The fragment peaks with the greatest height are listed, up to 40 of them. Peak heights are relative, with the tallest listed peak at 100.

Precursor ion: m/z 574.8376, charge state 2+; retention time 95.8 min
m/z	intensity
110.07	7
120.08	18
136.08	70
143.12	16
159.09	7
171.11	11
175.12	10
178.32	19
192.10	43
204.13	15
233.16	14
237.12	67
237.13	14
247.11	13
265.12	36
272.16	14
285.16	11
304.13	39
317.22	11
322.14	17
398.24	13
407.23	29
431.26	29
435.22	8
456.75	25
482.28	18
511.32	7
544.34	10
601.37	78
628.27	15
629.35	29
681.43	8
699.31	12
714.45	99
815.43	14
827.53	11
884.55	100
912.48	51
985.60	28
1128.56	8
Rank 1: YTGILGINIGK
Reliability: very high, 99%
Modified residues: none
Chemical formula: C53H89N13O15
Intensity explained: 71%
Measured neutral mass: 1147.661 Da
Residues the ladder does not order: G10-K11
Peak annotations: 204.13 y2, 317.22 y3, 431.26 y4, 544.34 y5, 601.37 y6, 714.45 y7, 827.53 y8, 884.55 y9, 985.60 y10, 265.12 b2, 322.14 b3, 435.22 b4, 247.11 b2-H2O, 304.13 b3-H2O, 815.43 b8-NH3, 237.12 a2, 407.23 a4, 143.12 internal-GI-CO, 171.11 internal-GI, 272.16 internal-TGI, 285.16 internal-GIN, 398.24 internal-LGIN, 136.08 imm Y
Apparently also in the isolation window: VHFEDAQTGIASEPWFGHLR [z=4] - 175.12 y1, 237.13 b2, 482.28 y4, 628.27 b5, 629.35 y5, 699.31 b6, 912.48 y7, 1128.56 y9

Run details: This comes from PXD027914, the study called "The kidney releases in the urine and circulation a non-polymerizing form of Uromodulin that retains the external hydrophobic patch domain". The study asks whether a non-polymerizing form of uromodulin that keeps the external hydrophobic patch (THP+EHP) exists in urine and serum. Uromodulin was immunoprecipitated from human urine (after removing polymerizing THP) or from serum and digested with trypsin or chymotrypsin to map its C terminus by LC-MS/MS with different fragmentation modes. The sample: organism: Homo sapiens; method: Orbitrap Fusion Lumos, trypsin digest, EThcD. Proteins were digested with trypsin. Dissociation method: HCD.